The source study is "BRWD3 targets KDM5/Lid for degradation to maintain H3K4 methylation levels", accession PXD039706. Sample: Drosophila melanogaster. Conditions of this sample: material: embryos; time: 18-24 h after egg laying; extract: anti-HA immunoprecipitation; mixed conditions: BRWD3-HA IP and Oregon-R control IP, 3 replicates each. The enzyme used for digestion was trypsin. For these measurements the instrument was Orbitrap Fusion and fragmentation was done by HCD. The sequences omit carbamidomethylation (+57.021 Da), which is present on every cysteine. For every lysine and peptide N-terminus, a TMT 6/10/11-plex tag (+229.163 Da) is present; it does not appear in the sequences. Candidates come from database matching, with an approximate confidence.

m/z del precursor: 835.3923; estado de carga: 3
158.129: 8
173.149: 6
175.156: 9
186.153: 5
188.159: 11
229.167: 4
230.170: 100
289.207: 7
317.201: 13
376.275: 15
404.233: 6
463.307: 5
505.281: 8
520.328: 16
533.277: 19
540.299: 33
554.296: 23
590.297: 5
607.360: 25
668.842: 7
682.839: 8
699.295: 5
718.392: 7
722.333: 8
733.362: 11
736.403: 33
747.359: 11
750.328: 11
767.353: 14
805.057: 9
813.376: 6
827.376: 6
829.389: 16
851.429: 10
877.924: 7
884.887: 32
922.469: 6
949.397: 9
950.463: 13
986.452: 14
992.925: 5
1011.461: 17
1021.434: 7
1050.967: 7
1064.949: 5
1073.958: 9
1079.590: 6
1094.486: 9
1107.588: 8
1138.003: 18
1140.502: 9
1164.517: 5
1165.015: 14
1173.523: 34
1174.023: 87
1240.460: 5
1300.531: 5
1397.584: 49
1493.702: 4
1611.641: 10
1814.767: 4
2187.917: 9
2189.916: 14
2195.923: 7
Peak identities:
376.275	y1
463.307	y2
520.328	y3
607.360	y4
736.403	y5
851.429	y6
1011.461	y7
1140.502	y8
1300.531	y9
1397.584	y10
699.295	y10++
877.924	y11++
986.452	y13++
1050.967	y14++
1094.486	y15++
317.201	b1
404.233	b2
533.277	b3
590.297	b4
750.328	b5
1107.588	b6
554.296	b6++
682.839	b8++
1493.702	b9
747.359	b9++
827.376	b10++
884.887	b11++
992.925	b13++
1021.434	b14++
1064.949	b15++
718.392	y5-H2O
289.207	a1
505.281	a3
722.333	a5
1079.590	a6
829.389	prec-H2O+++
230.170	whole tag
Sequence: SSEGCKPCECDESGSK
Reliability: confident, 99%
Modified residues: only the fixed ones
Molecular formula: C91[13C]12H169N24[15N]3O38S3
Specificity: one end was not made by the enzyme